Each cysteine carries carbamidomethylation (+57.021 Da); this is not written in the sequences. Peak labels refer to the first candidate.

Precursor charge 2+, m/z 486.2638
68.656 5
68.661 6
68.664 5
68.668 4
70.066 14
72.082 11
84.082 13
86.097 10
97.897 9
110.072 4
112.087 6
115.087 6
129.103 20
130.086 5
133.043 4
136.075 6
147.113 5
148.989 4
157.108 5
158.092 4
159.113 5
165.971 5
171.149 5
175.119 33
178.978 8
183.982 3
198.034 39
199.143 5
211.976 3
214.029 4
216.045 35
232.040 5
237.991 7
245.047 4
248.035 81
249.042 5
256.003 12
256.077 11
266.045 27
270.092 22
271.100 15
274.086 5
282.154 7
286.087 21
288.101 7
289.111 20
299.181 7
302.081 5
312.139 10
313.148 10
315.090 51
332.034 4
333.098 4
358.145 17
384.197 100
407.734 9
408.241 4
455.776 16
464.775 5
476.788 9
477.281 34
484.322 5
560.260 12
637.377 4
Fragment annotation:
175.119  y(1)
560.260  y(5)
299.181  b(3)
637.377  b(7)
157.108  y(1)-H2O
158.092  y(1)-NH3
282.154  b(3)-NH3
115.087  a(2)
70.066  imm(P)
86.097  imm(L/I)
112.087  imm(R-NH3)
133.043  imm(C(cam))
Assignment: AARLPGACR [0.90]
Molecular formula: C39H70N16O11S
Monoisotopic mass: 970.5131 Da
Precursor error: -0.0 ppm
Backbone bonds with an ion: 4 of 8
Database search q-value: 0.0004
Order taken from the database: A1-R3, P5-A7

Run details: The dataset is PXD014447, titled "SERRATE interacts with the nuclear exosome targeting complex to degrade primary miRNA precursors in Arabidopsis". The material is from Arabidopsis thaliana. The peptides result from digestion with trypsin. The mass spectrometer was Q Exactive.